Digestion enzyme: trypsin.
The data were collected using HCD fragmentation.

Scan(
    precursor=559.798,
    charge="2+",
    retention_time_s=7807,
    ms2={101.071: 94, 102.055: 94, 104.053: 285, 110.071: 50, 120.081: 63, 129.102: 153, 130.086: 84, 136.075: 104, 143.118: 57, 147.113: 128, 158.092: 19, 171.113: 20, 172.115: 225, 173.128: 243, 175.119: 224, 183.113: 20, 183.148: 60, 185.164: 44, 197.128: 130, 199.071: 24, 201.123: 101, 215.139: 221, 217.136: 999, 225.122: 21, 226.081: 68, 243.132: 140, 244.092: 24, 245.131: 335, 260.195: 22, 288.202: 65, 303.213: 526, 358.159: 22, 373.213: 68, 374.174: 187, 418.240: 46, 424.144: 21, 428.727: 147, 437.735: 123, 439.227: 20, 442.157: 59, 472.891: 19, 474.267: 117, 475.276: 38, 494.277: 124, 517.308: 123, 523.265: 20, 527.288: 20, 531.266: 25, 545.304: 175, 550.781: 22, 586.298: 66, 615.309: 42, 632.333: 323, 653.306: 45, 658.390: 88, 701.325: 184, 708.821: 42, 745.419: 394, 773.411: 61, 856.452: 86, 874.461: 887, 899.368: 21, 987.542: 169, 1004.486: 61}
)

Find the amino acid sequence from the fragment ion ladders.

For the precursor at m/z 559.798 in charge state 2+, the neutral mass is 1117.581 Da.

y series | from C-terminus | start H2O + H+ (19.018):
y1 175.119: +156.101 = R
y2 303.213: +128.094 = K
y3 418.240: +115.027 = D
y4 517.308: +99.068 = V
y5 632.333: +115.025 = D
y6 745.419: +113.086 = L/I
y7 874.461: +129.042 = E
y8 987.542: +113.081 = L/I
Spacing between the final y ion and MH+: 131.05 = M

With a proton (1.007) as the starting point, the b ladder from the N-terminus reads:
b2 245.131: +244.124 = a gap that fits F + P, or L/I + M (order open)
b3 374.174: +129.043 = E

For the matched peptide, MLELDVDKR, the calculated mass is 1117.580 Da. The steps do not tell L from I, so the letters chosen there are not shown by the ladders.

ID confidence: high
Annotation: 175.119: y1; 303.213: y2; 418.240: y3; 517.308: y4; 632.333: y5; 745.419: y6; 373.213: y6 2+; 874.461: y7; 437.735: y7 2+; 987.542: y8; 494.277: y8 2+; 245.131: b2; 374.174: b3; 158.092: y1-NH3; 615.309: y5-NH3; 856.452: y7-H2O; 428.727: y7-H2O 2+; 217.136: a2; 215.139: internal LE-CO; 225.122: internal LE-H2O; 243.132: internal LE; 358.159: internal ELD; 102.055: imm(E); 104.053: imm(M)